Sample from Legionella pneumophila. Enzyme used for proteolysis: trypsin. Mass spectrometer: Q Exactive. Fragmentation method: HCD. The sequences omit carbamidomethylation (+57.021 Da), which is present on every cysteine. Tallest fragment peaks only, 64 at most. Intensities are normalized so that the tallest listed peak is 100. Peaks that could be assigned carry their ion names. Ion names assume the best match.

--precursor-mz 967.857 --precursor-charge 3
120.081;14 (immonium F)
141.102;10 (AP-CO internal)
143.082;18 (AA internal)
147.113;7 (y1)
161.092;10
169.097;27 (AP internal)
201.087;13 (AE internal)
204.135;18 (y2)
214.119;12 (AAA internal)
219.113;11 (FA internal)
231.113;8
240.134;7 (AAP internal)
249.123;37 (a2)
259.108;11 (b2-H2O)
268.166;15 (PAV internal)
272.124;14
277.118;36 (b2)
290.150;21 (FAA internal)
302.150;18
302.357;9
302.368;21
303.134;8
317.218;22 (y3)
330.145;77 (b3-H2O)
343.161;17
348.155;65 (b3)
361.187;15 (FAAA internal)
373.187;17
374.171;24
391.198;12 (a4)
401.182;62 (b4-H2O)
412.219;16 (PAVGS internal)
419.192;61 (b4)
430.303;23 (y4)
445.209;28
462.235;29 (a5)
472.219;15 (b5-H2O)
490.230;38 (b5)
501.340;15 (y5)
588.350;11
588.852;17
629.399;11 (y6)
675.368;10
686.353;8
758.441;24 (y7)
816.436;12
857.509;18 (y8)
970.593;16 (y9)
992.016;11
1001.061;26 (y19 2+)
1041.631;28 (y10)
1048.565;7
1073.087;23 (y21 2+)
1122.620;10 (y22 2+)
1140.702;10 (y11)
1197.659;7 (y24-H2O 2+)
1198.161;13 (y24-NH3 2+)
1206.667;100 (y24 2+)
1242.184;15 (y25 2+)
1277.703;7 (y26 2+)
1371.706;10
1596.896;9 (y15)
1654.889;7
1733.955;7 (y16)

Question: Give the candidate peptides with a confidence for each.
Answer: EFAAAPAVGSPGLHAEQQVALVEQALLGK (confidence 0.99)

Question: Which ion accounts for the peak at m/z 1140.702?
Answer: m/z 1140.702 is labelled y11, which refers to the last 11 residues (VALVEQALLGK), charge 1+.

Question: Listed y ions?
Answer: y1, y2, y3, y4, y5, y6, y7, y8, y9, y10, y11, y15, y16, y19, y21, y22, y24, y25 and y26.

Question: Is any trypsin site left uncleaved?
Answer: None were missed.

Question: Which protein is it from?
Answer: 2-oxoglutarate dehydrogenase E1 component (JBK99_07415, A0AAN5Q0B1), residues 915 to 943; it is shared, with other genes numbering 4.